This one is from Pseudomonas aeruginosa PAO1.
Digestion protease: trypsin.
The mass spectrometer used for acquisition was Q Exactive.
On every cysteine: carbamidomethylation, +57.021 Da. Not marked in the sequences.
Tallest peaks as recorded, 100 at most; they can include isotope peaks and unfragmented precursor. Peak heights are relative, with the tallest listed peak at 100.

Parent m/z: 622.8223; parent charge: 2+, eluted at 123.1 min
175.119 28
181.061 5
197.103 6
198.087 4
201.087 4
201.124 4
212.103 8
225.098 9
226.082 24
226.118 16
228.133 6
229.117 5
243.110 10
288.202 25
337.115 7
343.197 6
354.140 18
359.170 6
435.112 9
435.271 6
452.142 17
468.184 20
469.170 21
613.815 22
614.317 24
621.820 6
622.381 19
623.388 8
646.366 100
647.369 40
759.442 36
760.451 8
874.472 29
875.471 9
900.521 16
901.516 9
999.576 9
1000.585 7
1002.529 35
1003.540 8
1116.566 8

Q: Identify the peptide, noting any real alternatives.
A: QNQDLPNFLR
Probability: 0.99

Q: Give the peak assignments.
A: 175.119 (y1) | 201.124 (DL-28 internal) | 212.103 (PN internal) | 225.098 (b2-18) | 226.082 (b2-17) | 229.117 (DL internal) | 243.110 (b2) | 288.202 (y2) | 354.140 (b3-17) | 359.170 (PNF internal) | 435.271 (y3) | 468.184 (b4-18) | 469.170 (b4-17) | 613.815 (precursor-18(2+)) | 614.317 (precursor-17(2+)) | 646.366 (y5) | 647.369 (y5 M+1) | 759.442 (y6) | 760.451 (y6 M+1) | 874.472 (y7) | 875.471 (y7 M+1) | 1002.529 (y8) | 1003.540 (y8 M+1) | 1116.566 (y9)

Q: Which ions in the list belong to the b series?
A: b2.

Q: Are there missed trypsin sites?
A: The peptide contains none.